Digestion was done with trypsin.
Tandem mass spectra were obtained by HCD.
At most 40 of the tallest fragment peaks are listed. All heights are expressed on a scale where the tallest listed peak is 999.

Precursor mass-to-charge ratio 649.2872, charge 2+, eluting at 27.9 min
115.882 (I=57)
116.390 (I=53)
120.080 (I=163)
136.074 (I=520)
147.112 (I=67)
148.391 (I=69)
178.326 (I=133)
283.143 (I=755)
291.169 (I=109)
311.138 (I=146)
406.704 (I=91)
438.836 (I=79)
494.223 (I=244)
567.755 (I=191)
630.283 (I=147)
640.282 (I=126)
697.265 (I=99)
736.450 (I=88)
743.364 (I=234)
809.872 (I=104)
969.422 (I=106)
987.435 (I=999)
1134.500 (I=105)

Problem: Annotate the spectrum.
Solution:
y1 147.11
y3 291.17
y6 630.28
y7 743.36
y9 987.44
y9^2 494.22
y10 1134.50
y10^2 567.76
b2 311.14
y9-H2O 969.42
a2 283.14
precursor-H2O^2 640.28
imm(F) 120.08
imm(Y) 136.07

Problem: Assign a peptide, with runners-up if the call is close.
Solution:
1. YFDEISHDSGK, confident, 99%

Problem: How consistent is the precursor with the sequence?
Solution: The mass error is -1.8 ppm, as the calculated m/z is 649.2884.

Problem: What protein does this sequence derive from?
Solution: RHTO0S10e04896g1_1 (RHTO0S_10e04896g, A0A061B6S8, Rhodotorula toruloides), residues 288 to 298 (other genes whose proteins hold it: 3).

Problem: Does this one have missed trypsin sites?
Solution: It has none.